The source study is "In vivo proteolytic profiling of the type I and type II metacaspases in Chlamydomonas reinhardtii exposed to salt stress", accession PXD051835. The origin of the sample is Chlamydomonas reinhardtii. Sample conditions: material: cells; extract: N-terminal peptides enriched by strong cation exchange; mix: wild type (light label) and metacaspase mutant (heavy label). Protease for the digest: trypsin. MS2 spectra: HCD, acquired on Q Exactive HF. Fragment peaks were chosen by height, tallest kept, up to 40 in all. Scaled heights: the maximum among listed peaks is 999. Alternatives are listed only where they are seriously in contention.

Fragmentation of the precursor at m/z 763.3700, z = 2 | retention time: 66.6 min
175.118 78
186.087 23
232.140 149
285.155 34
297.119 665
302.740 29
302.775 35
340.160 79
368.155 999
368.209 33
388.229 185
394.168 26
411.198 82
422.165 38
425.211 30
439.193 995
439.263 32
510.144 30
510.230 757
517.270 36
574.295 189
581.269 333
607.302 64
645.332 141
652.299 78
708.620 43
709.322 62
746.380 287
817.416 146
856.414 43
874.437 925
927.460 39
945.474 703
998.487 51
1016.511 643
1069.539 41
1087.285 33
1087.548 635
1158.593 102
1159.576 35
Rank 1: [-17.0265]-QGQAAAAAGATAGEGVGR [99%]
PTMs: cyclisation to pyroglutamate on the N-terminus
Theoretical neutral mass: 1524.7281 Da
Bonds covered: 14 of 17
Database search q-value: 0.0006
Protein: Uncharacterized protein (CHLRE_14g617050v5, A0A2K3CXN7)
Species: Chlamydomonas reinhardtii
Measured neutral mass: 1524.725 Da
Order not fixed by the main ion series: Q1-Q3, G15-V16
Fragment assignments: b4 (368.155), b5 (439.193), y10 (874.437), b6 (510.230), y11 (945.474), b3 (297.119), y12 (1016.511), y13 (1087.548), b7 (581.269), y8 (746.380), y6 (574.295), y4 (388.229), y2 (232.140), y9 (817.416), y7 (645.332), y14 (1158.593), a5 (411.198), a4 (340.160), b8 (652.299), y1 (175.118), b9 (709.322), y13-H2O (1069.539), y11-H2O (927.460), b5-NH3 (422.165), y5 (517.270), internal AAAA (285.155), internal GQ (186.087)